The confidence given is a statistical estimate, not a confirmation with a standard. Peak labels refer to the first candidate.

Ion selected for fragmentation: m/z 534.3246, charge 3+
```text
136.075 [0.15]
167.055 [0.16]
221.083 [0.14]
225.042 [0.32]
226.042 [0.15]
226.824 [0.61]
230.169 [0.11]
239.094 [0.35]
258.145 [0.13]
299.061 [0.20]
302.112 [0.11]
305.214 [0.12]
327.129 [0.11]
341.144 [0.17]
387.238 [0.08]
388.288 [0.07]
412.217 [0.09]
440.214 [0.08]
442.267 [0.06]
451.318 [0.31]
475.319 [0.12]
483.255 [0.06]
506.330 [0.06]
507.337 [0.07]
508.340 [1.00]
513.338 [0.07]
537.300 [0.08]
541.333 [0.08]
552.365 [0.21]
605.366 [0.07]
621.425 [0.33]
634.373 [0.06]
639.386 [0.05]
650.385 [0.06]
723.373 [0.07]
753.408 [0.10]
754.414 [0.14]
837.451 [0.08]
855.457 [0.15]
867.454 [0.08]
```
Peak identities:
y2	508.34
y3	621.43
y1	451.32
int(APDG)	341.14
b3	258.15
tag ion	305.21
int(PDGG)	327.13
b8	753.41
int(PDGGI)	440.21
b6	541.33
b10	867.45
a6	513.34
Sequence: TGVVLAPDGGILGK[TMTpro], probability 0.99
Modified residues: a TMTpro tag on K14; Chemical formula: C66[13C]7H126N16[15N]2O21; Precursor mass error: -0.0 ppm; Intensity explained: 40%; Bond coverage: 7 of 13; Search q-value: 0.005; Precursor neutral mass: 1599.952 Da

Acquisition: Enzyme: trypsin. The data come from Orbitrap Fusion Lumos.